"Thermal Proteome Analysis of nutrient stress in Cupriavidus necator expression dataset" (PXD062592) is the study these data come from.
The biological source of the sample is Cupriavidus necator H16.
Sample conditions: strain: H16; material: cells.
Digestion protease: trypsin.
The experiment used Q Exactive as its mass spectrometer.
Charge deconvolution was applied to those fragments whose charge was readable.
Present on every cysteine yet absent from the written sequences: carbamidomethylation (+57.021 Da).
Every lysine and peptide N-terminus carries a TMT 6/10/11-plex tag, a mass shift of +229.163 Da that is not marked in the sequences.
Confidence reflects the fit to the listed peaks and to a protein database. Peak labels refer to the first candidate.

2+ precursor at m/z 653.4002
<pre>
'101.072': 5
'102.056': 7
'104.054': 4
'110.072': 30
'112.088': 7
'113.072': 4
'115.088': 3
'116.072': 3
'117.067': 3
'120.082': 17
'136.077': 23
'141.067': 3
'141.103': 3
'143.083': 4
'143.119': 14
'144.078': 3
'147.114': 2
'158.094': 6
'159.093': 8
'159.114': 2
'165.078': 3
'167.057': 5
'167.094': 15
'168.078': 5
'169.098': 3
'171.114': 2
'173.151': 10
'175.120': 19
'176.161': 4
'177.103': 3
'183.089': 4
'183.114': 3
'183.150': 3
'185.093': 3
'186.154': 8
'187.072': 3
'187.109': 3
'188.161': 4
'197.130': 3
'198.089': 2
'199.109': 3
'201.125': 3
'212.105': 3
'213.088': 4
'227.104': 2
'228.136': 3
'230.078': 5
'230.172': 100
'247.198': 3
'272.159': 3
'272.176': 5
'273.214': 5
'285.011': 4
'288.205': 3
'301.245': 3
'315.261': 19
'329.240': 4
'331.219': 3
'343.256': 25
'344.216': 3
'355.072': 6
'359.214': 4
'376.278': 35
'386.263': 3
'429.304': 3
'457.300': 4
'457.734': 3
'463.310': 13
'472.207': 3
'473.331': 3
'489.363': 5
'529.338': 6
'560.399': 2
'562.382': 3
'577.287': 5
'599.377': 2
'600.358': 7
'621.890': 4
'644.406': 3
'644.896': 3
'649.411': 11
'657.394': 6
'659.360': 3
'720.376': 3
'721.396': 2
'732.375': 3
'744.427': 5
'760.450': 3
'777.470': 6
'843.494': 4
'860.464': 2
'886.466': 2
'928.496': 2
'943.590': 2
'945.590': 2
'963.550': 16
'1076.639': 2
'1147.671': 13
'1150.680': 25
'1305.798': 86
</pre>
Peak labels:
y1: 376.278
y2: 463.310
y3: 562.382
y4: 649.411
y5: 777.470
y6: 963.550
b1: 343.256
b2: 529.338
b3: 657.394
b4: 744.427
b5: 843.494
y5-NH3: 760.450
a1: 315.261
p-NH3 2+: 644.896
p: 1305.798
Q immonium: 101.072
W immonium: 159.093
intact tag: 230.172
Best candidate: IWQSVSK
Probability: 0.99
Close rivals: nothing close
Backbone bonds with an ion: 6 of 6; From protein: Probable Fe(2+)-trafficking protein (H16_A2344, Q0K981); Taxon: Cupriavidus necator; Observed mass: 1304.786 Da; Residues whose order the peaks leave open: none